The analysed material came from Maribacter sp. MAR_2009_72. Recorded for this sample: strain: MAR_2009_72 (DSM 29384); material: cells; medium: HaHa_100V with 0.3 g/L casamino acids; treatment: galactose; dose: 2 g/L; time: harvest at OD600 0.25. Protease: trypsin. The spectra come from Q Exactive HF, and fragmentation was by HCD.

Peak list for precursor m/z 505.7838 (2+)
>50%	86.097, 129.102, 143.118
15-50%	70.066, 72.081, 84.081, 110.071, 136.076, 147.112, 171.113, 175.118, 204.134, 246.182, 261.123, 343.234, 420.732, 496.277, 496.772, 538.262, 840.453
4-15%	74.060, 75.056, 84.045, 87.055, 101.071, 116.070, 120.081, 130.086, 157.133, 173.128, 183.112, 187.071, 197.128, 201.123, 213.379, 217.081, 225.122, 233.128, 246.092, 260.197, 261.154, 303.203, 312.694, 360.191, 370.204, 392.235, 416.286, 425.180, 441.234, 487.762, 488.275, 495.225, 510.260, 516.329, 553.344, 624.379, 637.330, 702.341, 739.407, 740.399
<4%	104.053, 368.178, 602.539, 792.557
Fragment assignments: 147.112 y1, 204.134 y2, 303.203 y3, 416.286 y4, 553.344 y5, 624.379 y6, 312.694 y6(2+), 739.407 y7, 370.204 y7(2+), 840.453 y8, 420.732 y8(2+), 171.113 b2, 129.102 y1-18, 130.086 y1-17, 143.118 a2, 187.071 int. DA, 217.081 int. TD, 425.180 int. TDAH, 72.081 immonium V, 74.060 immonium T, 84.081 immonium K-17, 86.097 immonium L/I, 110.071 immonium H
Candidates:
1. GITDAHLVGK, high, 99%
Modifications: none | Monoisotopic mass: 1009.5556 Da | Precursor error: -2.6 ppm | Intensity explained: 56% | Bond coverage: 8 of 9 | Protein: phosphoglycerate mutase (2,3-diphosphoglycerate-dependent) (V1I91_14810, A0ABU7IWY8) | Residues: 29-38